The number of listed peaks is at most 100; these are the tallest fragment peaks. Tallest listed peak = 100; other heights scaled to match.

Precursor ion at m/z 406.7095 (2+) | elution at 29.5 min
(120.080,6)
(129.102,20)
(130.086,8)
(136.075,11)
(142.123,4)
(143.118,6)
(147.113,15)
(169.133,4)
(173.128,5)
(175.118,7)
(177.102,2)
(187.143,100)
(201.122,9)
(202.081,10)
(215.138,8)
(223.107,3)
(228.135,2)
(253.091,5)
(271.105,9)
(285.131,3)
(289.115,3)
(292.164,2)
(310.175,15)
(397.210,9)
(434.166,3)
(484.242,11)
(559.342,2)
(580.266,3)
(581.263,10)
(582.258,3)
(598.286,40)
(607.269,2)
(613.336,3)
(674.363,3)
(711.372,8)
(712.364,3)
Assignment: TLNSSYK
ID confidence: almost certain
Elemental formula: C35H57N9O13 | Theoretical neutral mass: 811.4076 Da | Share of listed intensity explained: 77% | Backbone bonds with an ion: 6 of 6 | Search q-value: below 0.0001 | Neutral mass: 811.404 Da
Peak labels: y1 147.113; y2 310.175; y3 397.210; y4 484.242; y5 598.286; y6 711.372; b2 215.138; y1-H2O 129.102; y1-NH3 130.086; y2-H2O 292.164; y5-H2O 580.266; y5-NH3 581.263; a2 187.143; internal-LN 228.135; internal-NSS-H2O 271.105; internal-NSS 289.115; imm Y 136.075

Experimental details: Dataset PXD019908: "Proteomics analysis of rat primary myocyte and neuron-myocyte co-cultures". The sample originates from Rattus norvegicus. The study asks how sympathetic neurons affect cardiomyocyte network dynamics and conduction, using neonatal rat cardiomyocyte monocultures and sympathetic stellate neuron–cardiomyocyte co-cultures. Label-free proteomics compared co-cultures with myocyte monocultures. Only the co-culture runs are in this set. Peptides were generated by digestion with trypsin. Source instrument: Q Exactive.